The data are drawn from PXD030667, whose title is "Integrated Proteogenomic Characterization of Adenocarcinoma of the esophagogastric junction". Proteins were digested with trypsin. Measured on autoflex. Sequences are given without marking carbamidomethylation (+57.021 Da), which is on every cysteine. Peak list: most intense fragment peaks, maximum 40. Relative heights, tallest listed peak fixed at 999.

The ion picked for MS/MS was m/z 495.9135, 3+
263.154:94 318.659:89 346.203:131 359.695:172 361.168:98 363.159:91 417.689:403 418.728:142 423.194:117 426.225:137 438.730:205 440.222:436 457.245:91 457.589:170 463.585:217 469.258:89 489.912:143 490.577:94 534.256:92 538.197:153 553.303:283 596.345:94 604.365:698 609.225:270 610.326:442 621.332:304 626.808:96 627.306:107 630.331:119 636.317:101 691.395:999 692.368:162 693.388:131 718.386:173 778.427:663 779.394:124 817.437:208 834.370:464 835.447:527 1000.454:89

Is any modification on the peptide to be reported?
Yes. Mods: phosphorylation on S4.

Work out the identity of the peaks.
y6²⁺ = 346.203, b4-H3PO4 = 440.222, precursor-H2O³⁺ = 489.912, b4 = 538.197, b5-H3PO4 = 553.303, y5 = 604.365, b6-H3PO4 = 610.326, b12-H3PO4²⁺ = 621.332, y12-H3PO4²⁺ = 630.331, y6 = 691.395, y7 = 778.427, y8-H2O = 817.437, y8 = 835.447, b10-H3PO4 = 1000.454

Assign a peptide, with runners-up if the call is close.
KQNS[Phospho]LGSSDTLKK
How sure: 99%